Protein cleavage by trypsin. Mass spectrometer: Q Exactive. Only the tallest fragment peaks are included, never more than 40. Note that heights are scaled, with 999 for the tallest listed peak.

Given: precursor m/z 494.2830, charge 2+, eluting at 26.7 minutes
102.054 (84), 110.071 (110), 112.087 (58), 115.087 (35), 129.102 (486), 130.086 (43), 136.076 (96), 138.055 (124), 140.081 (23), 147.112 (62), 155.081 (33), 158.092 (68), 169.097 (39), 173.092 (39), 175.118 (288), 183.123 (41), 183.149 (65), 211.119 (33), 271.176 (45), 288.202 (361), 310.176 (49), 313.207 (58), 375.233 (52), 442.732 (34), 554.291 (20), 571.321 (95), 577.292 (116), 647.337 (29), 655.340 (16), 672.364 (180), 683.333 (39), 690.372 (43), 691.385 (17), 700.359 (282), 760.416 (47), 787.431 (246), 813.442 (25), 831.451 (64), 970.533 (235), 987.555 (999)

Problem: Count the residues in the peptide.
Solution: It has 8 residues.

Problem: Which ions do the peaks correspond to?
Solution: 175.118 (y(1) +R), 288.202 (y(2) +I), 647.337 (y(5) +TEE), 760.416 (y(6) +I), 831.451 (y(7) +A), 571.321 (b(5)), 700.359 (b(6) +E), 813.442 (b(7) +I), 158.092 (y(1)-NH3), 271.176 (y(2)-NH3), 211.119 (b(2)-NH3), 554.291 (b(5)-NH3), 683.333 (b(6)-NH3), 672.364 (a(6)), 987.555 (parent), 102.054 (imm(E)), 112.087 (imm(R-NH3))

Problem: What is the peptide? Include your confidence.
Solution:
1) RAITEEIR (prob. 0.99)

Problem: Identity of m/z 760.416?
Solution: The m/z 760.416 peak is y(6), meaning the last 6 residues (ITEEIR), charge 1+.